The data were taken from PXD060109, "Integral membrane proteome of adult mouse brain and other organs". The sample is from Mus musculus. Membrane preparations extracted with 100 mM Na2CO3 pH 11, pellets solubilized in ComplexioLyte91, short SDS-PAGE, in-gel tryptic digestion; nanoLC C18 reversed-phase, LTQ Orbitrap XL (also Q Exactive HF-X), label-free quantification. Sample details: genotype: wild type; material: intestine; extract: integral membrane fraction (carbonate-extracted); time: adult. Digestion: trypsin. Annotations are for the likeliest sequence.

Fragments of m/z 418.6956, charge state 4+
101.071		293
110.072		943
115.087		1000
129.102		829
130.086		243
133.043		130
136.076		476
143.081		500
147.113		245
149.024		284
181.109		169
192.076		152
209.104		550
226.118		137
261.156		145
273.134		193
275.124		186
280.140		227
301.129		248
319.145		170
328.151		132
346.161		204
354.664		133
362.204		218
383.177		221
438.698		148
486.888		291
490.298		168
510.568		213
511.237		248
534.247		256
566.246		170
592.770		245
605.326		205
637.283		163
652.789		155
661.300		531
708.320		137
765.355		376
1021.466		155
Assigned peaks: 101.071: imm(Q) | 110.072: imm(H) | 115.087: a2 | 129.102: y1-H2O | 130.086: y1-NH3 | 133.043: imm(C(cam)) | 136.076: imm(Y) | 143.081: b2 | 147.113: y1 | 181.109: int. AH-CO | 209.104: int. AH | 261.156: y2 | 273.134: int. HY-CO | 275.124: int. HH | 280.140: int. AAH | 301.129: int. HY | 346.161: int. AHH | 354.664: b7++ | 362.204: y3 | 383.177: y6++ | 438.698: y7-NH3++ | 486.888: y12+++ | 490.298: y4 | 510.568: y13+++ | 511.237: y9++ | 534.247: y14+++ | 592.770: y10++ | 605.326: y5 | 652.789: y11-NH3++ | 661.300: y11++ | 708.320: b7 | 765.355: y6 | 1021.466: y9
Candidate sequences:
1) AAAHHYGAQC[Carbamidomethyl]DKTNK [99%]
Mods: carbamidomethylation on C10
Mass error: -3.0 ppm
Intensity explained: 89%
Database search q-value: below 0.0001
Species: Mus musculus
Neutral mass: 1670.753 Da
Residues whose order the peaks leave open: A8-Q9